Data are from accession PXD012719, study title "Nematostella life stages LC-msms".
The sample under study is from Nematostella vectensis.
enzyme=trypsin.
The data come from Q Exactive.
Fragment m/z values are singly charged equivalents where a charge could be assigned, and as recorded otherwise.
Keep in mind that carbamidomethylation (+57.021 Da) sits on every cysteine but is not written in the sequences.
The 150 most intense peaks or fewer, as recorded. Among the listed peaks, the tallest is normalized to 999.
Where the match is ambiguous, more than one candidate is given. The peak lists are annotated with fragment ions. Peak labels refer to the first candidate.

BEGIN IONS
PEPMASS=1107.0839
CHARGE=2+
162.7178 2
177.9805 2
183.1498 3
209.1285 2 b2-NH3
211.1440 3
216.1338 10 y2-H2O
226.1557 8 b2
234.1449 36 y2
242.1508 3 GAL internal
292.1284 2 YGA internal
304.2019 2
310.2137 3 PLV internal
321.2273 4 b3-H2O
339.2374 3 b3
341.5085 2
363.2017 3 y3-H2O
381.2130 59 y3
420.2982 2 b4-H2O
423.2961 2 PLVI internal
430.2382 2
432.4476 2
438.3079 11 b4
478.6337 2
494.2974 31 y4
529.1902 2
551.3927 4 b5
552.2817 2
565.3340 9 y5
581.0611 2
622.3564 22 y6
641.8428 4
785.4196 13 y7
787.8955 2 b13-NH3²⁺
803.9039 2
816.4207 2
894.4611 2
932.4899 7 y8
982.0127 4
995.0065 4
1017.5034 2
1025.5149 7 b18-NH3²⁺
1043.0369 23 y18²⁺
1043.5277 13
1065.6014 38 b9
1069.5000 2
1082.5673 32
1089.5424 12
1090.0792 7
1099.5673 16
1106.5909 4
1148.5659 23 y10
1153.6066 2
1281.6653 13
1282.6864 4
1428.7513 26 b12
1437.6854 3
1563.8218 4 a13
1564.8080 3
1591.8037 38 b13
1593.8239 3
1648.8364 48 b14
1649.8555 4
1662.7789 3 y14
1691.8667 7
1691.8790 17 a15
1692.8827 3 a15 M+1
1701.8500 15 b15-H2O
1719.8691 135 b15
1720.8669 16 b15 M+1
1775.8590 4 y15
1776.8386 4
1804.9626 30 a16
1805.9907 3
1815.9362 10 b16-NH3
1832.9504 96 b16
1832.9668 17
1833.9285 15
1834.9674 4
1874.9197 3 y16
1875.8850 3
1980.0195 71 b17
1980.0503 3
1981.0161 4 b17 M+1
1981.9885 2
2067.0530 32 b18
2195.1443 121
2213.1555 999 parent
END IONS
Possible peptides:
1. KPLVINREDSEFYGALFSK (0.99)
Modified residues: none | Molecular formula: C102H157N25O30 | Theoretical neutral mass: 2212.1528 Da | Precursor mass error: +0.2 ppm | Bonds covered: 14 of 18 | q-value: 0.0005 | Source protein: Bifunctional lysine-specific demethylase and histidyl-hydroxylase (NEMVEDRAFT_v1g230798, A7SRW5) | Residues: 68-86 | Taxon: Nematostella vectensis | Precursor neutral mass: 2212.153 Da | Order not fixed by the main ion series: N6-D9, S10-E11